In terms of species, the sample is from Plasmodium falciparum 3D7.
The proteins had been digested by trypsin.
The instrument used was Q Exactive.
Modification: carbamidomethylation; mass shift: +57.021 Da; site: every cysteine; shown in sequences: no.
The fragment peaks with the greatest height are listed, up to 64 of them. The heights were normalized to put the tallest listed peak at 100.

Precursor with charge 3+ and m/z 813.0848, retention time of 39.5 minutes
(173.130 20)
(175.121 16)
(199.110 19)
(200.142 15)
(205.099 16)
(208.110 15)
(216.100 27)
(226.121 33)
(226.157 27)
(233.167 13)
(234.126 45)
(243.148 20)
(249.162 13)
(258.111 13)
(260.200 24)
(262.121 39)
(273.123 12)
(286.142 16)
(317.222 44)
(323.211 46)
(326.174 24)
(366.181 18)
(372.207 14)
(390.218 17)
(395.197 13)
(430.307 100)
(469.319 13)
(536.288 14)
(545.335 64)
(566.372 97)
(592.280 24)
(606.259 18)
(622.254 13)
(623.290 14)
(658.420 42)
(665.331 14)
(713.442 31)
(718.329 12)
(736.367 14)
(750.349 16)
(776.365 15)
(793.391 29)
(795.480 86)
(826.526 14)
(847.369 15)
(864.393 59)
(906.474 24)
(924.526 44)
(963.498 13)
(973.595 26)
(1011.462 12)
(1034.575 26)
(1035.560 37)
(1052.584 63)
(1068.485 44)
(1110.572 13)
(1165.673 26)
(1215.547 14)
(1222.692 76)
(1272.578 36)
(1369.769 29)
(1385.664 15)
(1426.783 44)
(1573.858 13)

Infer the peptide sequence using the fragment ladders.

With a charge of 3+, the precursor at m/z 813.0848 amounts to 2436.233 Da as a neutral molecule.

y ladder from the C-terminus, baseline water + proton = 19.018:
y2 260.200: +241.182 = a gap that fits K + L/I (order open)
y3 317.222: +57.022 = G
y4 430.307: +113.085 = L/I
y5 545.335: +115.028 = D
y6 658.420: +113.085 = L/I
y7 795.480: +137.060 = H
y8 924.526: +129.046 = E
y9 1052.584: +128.058 = Q
y10 1165.673: +113.089 = L/I
y11 1222.692: +57.019 = G
y12 1369.769: +147.077 = F
y13 1426.783: +57.014 = G
y14 1573.858: +147.075 = F
Whole peptide (MH+) minus the last y ion: 863.38 = residues left unassigned

b-ion ladder, read starting at the N-terminus, from a single proton (1.007):
b2 243.148: +242.141 = a gap that fits E + L/I, or K + N (order open)
b3 390.218: +147.070 = F
b5 592.280: +202.062 = a gap that fits A + M, or D + S (order open)
b7 750.349: +158.069 = a gap that fits A + S, or G + T (order open)
b8 864.393: +114.044 = N
b9 1011.462: +147.069 = F
b10 1068.485: +57.023 = G
b11 1215.547: +147.062 = F
b12 1272.578: +57.031 = G
b13 1385.664: +113.086 = L/I

Reading, N- to C-terminus: [242.141 Da]F[202.062 Da][158.069 Da]NFGFGLQEHLDLG[241.182 Da] (unresolved stretches are given as masses). L = Leu or Ile.

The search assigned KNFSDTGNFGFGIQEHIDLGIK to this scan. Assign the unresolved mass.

KN weighs 242.138, for the gap of 242.141.
SD weighs 202.059, for the gap of 202.062.
TG weighs 158.069, for the gap of 158.069.
IK weighs 241.179, for the gap of 241.182.
Total: 2436.207 Da calculated, 2436.233 Da from the precursor.

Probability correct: 90%
Fragment annotation: y2+ = 260.200; y3+ = 317.222; y4+ = 430.307; y5+ = 545.335; y6+ = 658.420; y7+ = 795.480; y8+ = 924.526; y9+ = 1052.584; y10+ = 1165.673; y11+ = 1222.692; y12+ = 1369.769; y13+ = 1426.783; y14+ = 1573.858; b2+ = 243.148; b3+ = 390.218; b5+ = 592.280; b7+ = 750.349; b8+ = 864.393; b9+ = 1011.462; b10+ = 1068.485; b11+ = 1215.547; b12+ = 1272.578; b13+ = 1385.664; y9-H2O+ = 1034.575; y9-NH3+ = 1035.560; b2-NH3+ = 226.121; b3-H2O+ = 372.207; b8-NH3+ = 847.369; int FG = 205.099; int NF-CO = 234.126; int QE = 258.111; int NF = 262.121; int TGN = 273.123; int DLG = 286.142; int HID = 366.181